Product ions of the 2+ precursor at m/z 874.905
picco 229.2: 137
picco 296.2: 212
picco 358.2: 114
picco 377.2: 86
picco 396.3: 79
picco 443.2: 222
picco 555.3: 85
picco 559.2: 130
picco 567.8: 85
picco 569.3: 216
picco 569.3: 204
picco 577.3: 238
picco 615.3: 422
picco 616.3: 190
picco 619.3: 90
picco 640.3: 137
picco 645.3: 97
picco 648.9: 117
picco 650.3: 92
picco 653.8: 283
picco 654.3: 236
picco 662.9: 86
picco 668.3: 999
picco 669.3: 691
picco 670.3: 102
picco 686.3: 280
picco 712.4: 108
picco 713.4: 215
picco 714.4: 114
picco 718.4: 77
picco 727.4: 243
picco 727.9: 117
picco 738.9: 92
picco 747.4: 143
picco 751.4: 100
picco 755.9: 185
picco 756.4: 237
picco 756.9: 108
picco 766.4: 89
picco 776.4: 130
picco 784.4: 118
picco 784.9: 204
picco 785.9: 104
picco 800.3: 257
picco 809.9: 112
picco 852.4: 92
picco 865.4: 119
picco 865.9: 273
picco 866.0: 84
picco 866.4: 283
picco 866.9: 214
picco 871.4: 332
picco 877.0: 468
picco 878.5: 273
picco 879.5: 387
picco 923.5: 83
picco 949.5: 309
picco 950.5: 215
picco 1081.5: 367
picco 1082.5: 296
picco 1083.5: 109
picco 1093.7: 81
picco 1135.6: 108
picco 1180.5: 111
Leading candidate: THLGC(+57.02)VPIANAGDFGGY
Match probability: 0.99
Chemical formula: C77H113N21O24S; Calculated monoisotopic mass: 1747.7988 Da; Bond coverage: 8 of 16; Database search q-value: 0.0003; Cleavage: one end was not made by the enzyme
What each peak is: y3 = 296.2, y4 = 443.2, b5 = 569.3, y6 = 615.3, y6 isotope = 616.3, a6 = 640.3, b6-H2O = 650.3, b6 = 668.3, y7 = 686.3, b14-H2O²⁺ = 718.4, b7-H2O = 747.4, y8 = 800.3, precursor-H2O²⁺ = 865.9, y9 = 871.4, b8 = 878.5, b9 = 949.5, b9 isotope = 950.5, y11 = 1081.5, y11 isotope = 1082.5, y12 = 1180.5

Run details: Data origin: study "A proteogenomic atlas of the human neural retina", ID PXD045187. Taxon: Homo sapiens. Recorded for this sample: material: neural retina; clinical group: healthy (no visual impairment). The proteins underwent chymotrypsin digestion. Acquisition instrument: timsTOF Pro 2. Fragment m/z values are accurate only to about 0.5.